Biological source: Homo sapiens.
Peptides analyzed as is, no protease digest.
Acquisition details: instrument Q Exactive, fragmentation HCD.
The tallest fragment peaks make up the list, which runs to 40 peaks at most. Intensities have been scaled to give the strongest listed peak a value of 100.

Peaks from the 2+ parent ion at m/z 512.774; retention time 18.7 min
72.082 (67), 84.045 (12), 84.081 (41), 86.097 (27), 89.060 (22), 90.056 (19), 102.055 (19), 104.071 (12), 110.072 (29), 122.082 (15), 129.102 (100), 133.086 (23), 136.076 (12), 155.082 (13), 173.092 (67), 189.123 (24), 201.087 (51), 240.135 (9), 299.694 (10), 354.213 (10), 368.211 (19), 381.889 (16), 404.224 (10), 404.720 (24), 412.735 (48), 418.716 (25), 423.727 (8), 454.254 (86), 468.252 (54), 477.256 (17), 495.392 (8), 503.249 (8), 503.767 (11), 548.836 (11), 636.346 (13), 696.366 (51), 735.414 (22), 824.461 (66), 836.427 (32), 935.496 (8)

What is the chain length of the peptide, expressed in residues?
It has 9 residues.

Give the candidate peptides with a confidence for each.
- AEKSRTYVA	very strong, 99%

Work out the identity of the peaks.
Imm-V 72.082
Imm-E-H2O 84.045
Imm-K-NH3 84.081
y1 90.056
Imm-E 102.055
Imm-Y 136.076
a2 173.092
y2 189.123
b2 201.087
y7-NH3^2+ 404.224
y7^2+ 412.735
b7^2+ 418.716
b8^2+ 468.252
y8^2+ 477.256
parent-H2O^2+ 503.767
y6 696.366
y7 824.461
b7 836.427
b8 935.496

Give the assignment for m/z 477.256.
Ion: y8^2+. m/z: 477.256. Corresponds to the last 8 residues (EKSRTYVA), charge 2+.

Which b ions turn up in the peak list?
b2, b7 and b8.